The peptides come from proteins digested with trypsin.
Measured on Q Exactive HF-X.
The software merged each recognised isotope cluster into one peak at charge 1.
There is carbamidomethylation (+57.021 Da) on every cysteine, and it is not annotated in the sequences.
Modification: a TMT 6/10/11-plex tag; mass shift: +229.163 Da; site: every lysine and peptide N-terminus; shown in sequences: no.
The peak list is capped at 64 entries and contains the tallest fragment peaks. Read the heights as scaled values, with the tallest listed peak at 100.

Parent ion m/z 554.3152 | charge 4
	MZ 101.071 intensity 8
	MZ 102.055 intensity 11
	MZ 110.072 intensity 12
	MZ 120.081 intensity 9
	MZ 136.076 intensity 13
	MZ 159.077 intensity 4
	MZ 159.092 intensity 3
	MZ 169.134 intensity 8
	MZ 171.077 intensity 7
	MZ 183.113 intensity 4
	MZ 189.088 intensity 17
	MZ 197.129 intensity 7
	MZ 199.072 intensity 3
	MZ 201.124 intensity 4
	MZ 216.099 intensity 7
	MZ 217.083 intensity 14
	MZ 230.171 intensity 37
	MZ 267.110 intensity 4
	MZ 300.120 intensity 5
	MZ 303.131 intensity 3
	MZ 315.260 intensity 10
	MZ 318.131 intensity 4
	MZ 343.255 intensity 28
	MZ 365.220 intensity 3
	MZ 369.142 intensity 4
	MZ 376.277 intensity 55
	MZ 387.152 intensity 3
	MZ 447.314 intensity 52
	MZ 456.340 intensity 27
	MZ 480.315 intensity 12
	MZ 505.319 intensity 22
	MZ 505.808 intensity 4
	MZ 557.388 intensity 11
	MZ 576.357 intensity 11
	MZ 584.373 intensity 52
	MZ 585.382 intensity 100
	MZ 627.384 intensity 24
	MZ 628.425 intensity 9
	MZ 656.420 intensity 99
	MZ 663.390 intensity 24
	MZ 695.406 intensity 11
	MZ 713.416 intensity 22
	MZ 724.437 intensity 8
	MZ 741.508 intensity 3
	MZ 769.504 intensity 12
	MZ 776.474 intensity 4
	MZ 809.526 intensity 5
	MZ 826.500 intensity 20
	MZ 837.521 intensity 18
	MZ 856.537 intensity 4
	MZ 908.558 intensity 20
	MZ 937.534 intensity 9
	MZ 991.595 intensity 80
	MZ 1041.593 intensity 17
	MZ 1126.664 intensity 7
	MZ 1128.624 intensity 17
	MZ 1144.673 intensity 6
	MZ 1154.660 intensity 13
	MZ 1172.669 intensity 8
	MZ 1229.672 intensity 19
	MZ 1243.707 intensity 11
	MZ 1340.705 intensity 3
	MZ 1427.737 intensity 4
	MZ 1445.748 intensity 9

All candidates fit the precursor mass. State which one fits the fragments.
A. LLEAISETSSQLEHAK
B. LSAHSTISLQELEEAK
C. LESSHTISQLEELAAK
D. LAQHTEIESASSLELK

Option A. Compare the matched b and y ions: 15 for A, 4 for B, 3 for C and 2 for D.

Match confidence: confident
What each peak is: 376.277 (y1) | 447.314 (y2) | 584.373 (y3) | 713.416 (y4) | 826.500 (y5) | 1041.593 (y7) | 1128.624 (y8) | 1229.672 (y9) | 1445.748 (y11) | 343.255 (b1) | 456.340 (b2) | 585.382 (b3) | 656.420 (b4) | 769.504 (b5) | 856.537 (b6) | 695.406 (y4-H2O) | 937.534 (y6-NH3) | 1340.705 (y10-H2O) | 1427.737 (y11-H2O) | 315.260 (a1) | 557.388 (a3) | 628.425 (a4) | 741.508 (a5) | 171.077 (internal-TS-H2O) | 183.113 (internal-IS-H2O) | 189.088 (internal-TS) | 199.072 (internal-SE-H2O) | 201.124 (internal-IS) | 216.099 (internal-SQ) | 217.083 (internal-SE) | 267.110 (internal-EH) | 300.120 (internal-SET-H2O) | 303.131 (internal-SSQ) | 318.131 (internal-SET) | 101.071 (immonium Q) | 102.055 (immonium E) | 110.072 (immonium H) | 230.171 (intact tag)